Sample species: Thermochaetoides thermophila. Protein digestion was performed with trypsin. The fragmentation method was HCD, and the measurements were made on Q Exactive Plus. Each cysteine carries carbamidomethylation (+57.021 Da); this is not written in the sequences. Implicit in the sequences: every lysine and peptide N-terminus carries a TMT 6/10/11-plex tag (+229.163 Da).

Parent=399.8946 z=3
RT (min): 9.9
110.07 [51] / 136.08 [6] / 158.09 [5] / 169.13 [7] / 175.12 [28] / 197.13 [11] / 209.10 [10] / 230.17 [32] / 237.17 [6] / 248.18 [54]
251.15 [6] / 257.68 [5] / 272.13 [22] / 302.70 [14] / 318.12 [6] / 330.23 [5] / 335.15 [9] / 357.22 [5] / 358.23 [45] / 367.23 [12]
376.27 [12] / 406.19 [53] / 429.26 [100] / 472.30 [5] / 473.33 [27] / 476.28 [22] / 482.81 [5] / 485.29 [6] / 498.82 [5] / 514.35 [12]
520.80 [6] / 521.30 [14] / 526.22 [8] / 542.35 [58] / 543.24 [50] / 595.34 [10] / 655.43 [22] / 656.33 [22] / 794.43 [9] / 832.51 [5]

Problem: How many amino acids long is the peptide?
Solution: Length: 8 residues.

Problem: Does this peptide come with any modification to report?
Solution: No, none to report.

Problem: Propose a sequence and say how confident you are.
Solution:
* QAILHACR (confident, 99%)

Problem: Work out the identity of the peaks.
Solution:
- 110.07: immonium H
- 158.09: y1-NH3+
- 175.12: y1+
- 209.10: internal HA
- 230.17: intact tag
- 251.15: internal LH
- 272.13: y4++
- 318.12: y2-NH3+
- 330.23: a1+
- 335.15: y2+
- 358.23: b1+
- 406.19: y3+
- 429.26: b2+
- 514.35: a3+
- 526.22: y4-NH3+
- 542.35: b3+
- 543.24: y4+
- 655.43: b4+
- 656.33: y5+

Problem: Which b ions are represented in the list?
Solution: b1, b2, b3 and b4.

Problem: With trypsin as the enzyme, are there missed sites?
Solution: No missed sites.